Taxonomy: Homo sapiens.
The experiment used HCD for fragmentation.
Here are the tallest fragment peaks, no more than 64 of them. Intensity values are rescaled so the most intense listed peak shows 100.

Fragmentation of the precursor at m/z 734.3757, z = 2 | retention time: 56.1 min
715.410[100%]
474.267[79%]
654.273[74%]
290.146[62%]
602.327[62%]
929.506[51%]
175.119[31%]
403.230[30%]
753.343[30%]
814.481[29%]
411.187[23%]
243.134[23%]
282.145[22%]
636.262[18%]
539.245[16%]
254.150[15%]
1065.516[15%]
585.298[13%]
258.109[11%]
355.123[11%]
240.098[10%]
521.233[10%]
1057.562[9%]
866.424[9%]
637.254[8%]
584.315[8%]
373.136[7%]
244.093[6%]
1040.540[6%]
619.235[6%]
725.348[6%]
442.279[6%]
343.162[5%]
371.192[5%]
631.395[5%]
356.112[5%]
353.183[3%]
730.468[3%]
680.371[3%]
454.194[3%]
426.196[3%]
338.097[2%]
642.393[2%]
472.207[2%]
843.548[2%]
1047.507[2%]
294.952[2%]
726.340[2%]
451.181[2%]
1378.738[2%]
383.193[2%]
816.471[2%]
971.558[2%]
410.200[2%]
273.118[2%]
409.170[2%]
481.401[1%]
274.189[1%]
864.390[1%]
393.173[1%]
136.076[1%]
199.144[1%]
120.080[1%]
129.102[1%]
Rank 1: (pyro)-QGLEQDVLQAIDR, very high
Calculated monoisotopic mass: 1466.7365 Da
Intensity explained: 92%
Species: Homo sapiens
Precursor neutral mass: 1466.737 Da
Explained peaks:
715.410[100%] <y6>
474.267[79%] <y4>
654.273[74%] <b6>
290.146[62%] <y2>
602.327[62%] <y5>
929.506[51%] <y8>
175.119[31%] <y1>
403.230[30%] <y3>
753.343[30%] <b7>
814.481[29%] <y7>
411.187[23%] <b4>
243.134[23%] <internal LE>
282.145[22%] <b3>
636.262[18%] <b6-H2O>
539.245[16%] <b5>
254.150[15%] <a3>
1065.516[15%] <b10>
585.298[13%] <y5-NH3>
258.109[11%] <internal EQ>
355.123[11%] <internal EQD-H2O>
240.098[10%] <internal EQ-H2O>
521.233[10%] <b5-H2O>
1057.562[9%] <y9>
866.424[9%] <b8>
637.254[8%] <?>
584.315[8%] <y5-H2O>
373.136[7%] <internal EQD>
244.093[6%] <internal QD>
1040.540[6%] <y9-NH3>
619.235[6%] <?>
725.348[6%] <a7>
442.279[6%] <?>
343.162[5%] <internal QDV>
371.192[5%] <internal LEQ>
631.395[5%] <?>
356.112[5%] <?>
353.183[3%] <internal LEQ-H2O>
730.468[3%] <?>
680.371[3%] <?>
454.194[3%] <?>
426.196[3%] <?>
338.097[2%] <?>
642.393[2%] <?>
472.207[2%] <internal EQDV>
843.548[2%] <?>
1047.507[2%] <b10-H2O>
294.952[2%] <?>
726.340[2%] <?>
451.181[2%] <?>
1378.738[2%] <?>
383.193[2%] <a4>
816.471[2%] <?>
971.558[2%] <?>
410.200[2%] <?>
273.118[2%] <y2-NH3>
409.170[2%] <?>
481.401[1%] <?>
274.189[1%] <?>
864.390[1%] <?>
393.173[1%] <b4-H2O>
136.076[1%] <?>
199.144[1%] <?>
120.080[1%] <?>
129.102[1%] <?>